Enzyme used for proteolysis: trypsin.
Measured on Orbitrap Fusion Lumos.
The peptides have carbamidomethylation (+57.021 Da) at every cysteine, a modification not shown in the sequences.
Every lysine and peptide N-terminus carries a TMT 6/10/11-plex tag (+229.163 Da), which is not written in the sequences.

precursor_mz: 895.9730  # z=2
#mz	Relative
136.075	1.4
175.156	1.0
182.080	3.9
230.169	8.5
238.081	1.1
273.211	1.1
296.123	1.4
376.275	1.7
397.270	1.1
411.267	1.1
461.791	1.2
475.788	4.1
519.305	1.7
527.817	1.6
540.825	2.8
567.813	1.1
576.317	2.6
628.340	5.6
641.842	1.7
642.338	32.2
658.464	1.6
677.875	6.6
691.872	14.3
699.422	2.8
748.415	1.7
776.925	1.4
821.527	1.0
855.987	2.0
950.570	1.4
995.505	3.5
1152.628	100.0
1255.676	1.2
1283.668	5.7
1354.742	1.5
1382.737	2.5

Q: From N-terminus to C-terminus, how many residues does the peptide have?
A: Length: 12 residues.

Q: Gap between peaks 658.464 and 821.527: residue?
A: The separation is 163.063, consistent with tyrosine (Y) at residue mass 163.063.

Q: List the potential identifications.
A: AKYESDMVIGGY (0.99)

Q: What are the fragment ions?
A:
- 1152.628: b6
- 642.338: b7++
- 691.872: b8++
- 230.169: tag ion
- 1283.668: b7
- 182.080: y1
- 1382.737: b8
- 748.415: b9++
- 658.464: b2
- 1354.742: a8
- 776.925: b10++
- 950.570: b4
- 136.075: imm Y
- 296.123: y3
- 1255.676: a7
- 567.813: b6-H2O++
- 273.211: a1
- 821.527: b3

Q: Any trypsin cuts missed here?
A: 1, namely after K2.

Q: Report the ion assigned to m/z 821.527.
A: The peak at m/z 821.527 is the ion b3, which here means the first 3 residues (AKY), charge 1+.

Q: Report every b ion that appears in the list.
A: b2, b3, b4, b6, b7, b8, b9 and b10.

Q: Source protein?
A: Leucine-rich PPR motif-containing protein, mitochondrial (Lrpprc, Q6PB66), residues 702 to 713.